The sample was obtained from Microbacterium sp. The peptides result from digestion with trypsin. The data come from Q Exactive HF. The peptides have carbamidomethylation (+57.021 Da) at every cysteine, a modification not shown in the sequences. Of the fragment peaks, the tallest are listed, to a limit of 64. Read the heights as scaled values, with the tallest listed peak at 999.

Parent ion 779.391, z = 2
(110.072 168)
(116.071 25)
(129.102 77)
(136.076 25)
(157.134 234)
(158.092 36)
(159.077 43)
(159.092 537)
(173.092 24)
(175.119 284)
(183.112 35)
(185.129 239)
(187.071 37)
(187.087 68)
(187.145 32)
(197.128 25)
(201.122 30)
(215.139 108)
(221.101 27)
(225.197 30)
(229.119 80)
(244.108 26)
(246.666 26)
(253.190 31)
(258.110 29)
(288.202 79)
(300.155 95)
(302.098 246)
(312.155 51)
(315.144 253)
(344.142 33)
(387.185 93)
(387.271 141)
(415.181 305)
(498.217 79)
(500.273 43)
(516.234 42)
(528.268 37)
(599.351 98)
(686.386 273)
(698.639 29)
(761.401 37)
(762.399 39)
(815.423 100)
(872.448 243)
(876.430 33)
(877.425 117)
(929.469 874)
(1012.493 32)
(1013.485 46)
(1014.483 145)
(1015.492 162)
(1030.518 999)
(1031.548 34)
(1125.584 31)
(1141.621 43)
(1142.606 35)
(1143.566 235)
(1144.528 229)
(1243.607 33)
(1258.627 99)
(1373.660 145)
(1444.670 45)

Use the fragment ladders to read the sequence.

The precursor ion (m/z 779.391, charge 2+) has a neutral mass of 1556.767 Da.

Take water plus a proton (19.018) as the start and read the y series from the C-terminus:
y1 175.119: +156.101 = R
y2 288.202: +113.083 = L/I
y3 387.271: +99.069 = V
y5 599.351: +212.080 = possibly D + P
y6 686.386: +87.035 = S
y7 815.423: +129.037 = E
y8 872.448: +57.025 = G
y9 929.469: +57.021 = G
y10 1030.518: +101.049 = T
y12 1258.627: +228.109 = possibly D + L/I, or E + V, or M + P
y13 1373.660: +115.033 = D
Step from the final y ion to the whole peptide (MH+): 184.11 = possibly A + L/I

From a start of one proton (1.007), the b ions read from the N-terminal end:
b2 185.129: +184.122 = possibly A + L/I
b3 300.155: +115.026 = D
b4 415.181: +115.026 = D
b5 528.268: +113.087 = L/I

The steps fix [184.122 Da]DDLTGGES[212.080 Da]VLR, where a mass stands for residues that they leave open. Read L as L or I.

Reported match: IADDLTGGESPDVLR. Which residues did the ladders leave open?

184.122: IA, 184.121 by calculation
212.080: PD, 212.080 by calculation
Its calculated mass is 1556.768 Da, and the precursor gives 1556.767.

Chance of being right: 0.99
Ion assignments: 157.134: a2+, 158.092: y1-NH3+, 159.077: int TG, 175.119: y1+, 185.129: b2+, 187.071: int AD, 187.145: int LT-CO, 197.128: int LT-H2O, 201.122: int DL-CO, 215.139: int LT, 229.119: int DL, 288.202: y2+, 300.155: b3+, 302.098: int ADD, 312.155: int PDV, 387.185: a4+, 387.271: y3+, 415.181: b4+, 500.273: a5+, 528.268: b5+, 599.351: y5+, 686.386: y6+, 815.423: y7+, 872.448: y8+, 929.469: y9+, 1013.485: y10-NH3+, 1030.518: y10+, 1125.584: y11-H2O+, 1258.627: y12+, 1373.660: y13+